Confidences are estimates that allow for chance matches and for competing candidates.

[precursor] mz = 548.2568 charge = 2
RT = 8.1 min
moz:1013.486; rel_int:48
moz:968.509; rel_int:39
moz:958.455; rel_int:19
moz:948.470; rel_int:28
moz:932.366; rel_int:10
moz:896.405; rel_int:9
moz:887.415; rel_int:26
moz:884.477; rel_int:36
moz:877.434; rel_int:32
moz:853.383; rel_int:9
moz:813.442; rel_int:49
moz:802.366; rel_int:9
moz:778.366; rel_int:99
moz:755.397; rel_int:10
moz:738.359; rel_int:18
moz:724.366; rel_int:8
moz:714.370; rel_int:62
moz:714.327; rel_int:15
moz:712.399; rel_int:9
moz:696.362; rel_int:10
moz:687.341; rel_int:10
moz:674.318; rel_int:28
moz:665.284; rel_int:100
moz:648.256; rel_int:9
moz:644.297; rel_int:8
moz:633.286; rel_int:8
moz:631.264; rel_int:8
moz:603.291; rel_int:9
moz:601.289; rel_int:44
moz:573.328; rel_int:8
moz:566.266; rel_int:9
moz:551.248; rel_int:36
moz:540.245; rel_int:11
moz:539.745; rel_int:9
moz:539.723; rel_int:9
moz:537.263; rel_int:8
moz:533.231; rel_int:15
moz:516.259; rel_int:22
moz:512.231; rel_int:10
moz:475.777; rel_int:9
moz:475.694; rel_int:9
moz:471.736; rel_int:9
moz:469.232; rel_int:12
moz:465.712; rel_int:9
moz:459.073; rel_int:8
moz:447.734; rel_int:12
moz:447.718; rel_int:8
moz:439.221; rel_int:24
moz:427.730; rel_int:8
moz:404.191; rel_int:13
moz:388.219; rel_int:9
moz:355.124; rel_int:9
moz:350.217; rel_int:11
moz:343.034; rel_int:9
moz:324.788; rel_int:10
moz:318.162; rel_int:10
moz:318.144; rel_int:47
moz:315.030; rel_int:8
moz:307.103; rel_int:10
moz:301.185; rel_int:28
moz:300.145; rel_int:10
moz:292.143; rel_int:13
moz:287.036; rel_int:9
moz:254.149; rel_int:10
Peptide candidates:
#1 M[Oxidation]AVLNEQM[Oxidation]K [confident]
Precursor mass error: -10.0 ppm | Share of listed intensity explained: 54% | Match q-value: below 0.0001 | Protein: Nuclear autoantigenic sperm protein (NASP, Q2T9P4) | Observed mass: 1094.499 Da | Stretches of unproven order: E6-Q7, M8-K9
Peak assignments: 254.149 -> b3-CH4SO; 318.144 -> b3; 404.191 -> y3-H2O; 439.221 -> y7^2+; 516.259 -> parent-CH4SO^2+; 533.231 -> y4-H2O; 539.745 -> parent-NH3^2+; 540.245 -> parent-NH3^2+ M+1; 551.248 -> y4; 601.289 -> y5-CH4SO; 648.256 -> y5-NH3; 665.284 -> y5; 714.370 -> y6-CH4SO; 778.366 -> y6; 802.366 -> b7; 813.442 -> y7-CH4SO; 877.434 -> y7; 884.477 -> y8-CH4SO; 932.366 -> b8-NH3; 948.470 -> y8

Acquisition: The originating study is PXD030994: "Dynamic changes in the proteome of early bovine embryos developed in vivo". Derived from Bos taurus. The study follows proteome changes across preimplantation development of bovine embryos produced in vivo in superovulated, inseminated donor cows. Pools of embryos at successive stages (8-12 cell, morula, compact morula, blastocyst in these runs) were compared by label-free spectral counting, with pairwise comparisons between consecutive stages. Experimental condition: strain: Holstein (donor dams); material: pooled embryos; setting: developed in vivo; time: blastocyst. Digestion was done with trypsin. Which instrument? timsTOF Pro.